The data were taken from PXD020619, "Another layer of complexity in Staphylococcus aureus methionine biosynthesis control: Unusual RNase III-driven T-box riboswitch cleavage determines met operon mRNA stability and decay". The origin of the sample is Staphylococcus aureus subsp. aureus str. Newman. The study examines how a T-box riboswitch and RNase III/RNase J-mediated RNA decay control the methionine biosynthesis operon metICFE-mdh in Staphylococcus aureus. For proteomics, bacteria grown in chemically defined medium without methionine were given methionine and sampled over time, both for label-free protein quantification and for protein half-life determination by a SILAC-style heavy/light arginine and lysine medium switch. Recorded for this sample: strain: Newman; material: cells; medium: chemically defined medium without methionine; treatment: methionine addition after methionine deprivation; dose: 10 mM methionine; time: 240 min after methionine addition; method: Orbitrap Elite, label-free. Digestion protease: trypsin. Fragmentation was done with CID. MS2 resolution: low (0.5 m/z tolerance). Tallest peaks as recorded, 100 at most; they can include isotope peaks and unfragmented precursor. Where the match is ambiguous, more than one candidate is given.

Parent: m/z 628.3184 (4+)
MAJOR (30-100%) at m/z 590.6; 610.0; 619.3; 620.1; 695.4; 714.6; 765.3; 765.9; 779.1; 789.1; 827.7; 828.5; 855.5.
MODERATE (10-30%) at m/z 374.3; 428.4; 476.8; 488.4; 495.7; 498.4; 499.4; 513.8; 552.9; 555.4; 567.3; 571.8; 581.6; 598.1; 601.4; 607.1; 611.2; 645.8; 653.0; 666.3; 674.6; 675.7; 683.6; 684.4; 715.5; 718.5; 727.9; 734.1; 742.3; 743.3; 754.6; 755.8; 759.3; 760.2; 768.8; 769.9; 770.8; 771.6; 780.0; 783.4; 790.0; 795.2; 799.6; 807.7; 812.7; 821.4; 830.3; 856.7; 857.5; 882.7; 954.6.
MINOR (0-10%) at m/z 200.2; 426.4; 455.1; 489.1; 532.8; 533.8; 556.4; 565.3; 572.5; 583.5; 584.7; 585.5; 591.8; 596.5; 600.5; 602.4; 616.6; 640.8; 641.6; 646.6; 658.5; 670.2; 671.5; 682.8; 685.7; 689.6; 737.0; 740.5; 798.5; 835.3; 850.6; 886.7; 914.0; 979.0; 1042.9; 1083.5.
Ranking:
#1 (cam)-RLVEENGVEHEGELDRYPLAK [likely]
#2 RLVE(cam)ENGVEHEGELDRYPLAK [long shot]
Same sequence; the site is what is uncertain.
Marked peaks for the leading candidate: 200.2 (y2-18) | 426.4 (b3) | 428.4 (y4 or b7^2+) | 552.9 (y14^3+ or y9^2+) | 555.4 (b4) | 556.4 (b4 isotope) | 572.5 (y10-18^2+) | 581.6 (y10^2+) | 610.0 (y16^3+) | 645.8 (y11^2+) | 666.3 (b5-18 or b11-18^2+) | 714.6 (y12^2+) | 765.3 (b19^3+) | 779.1 (y13^2+) | 789.1 (b20^3+) | 798.5 (b6) | 855.5 (b7) | 882.7 (b15^2+) | 914.0 (y16^2+) | 954.6 (b8) | 1083.5 (b9)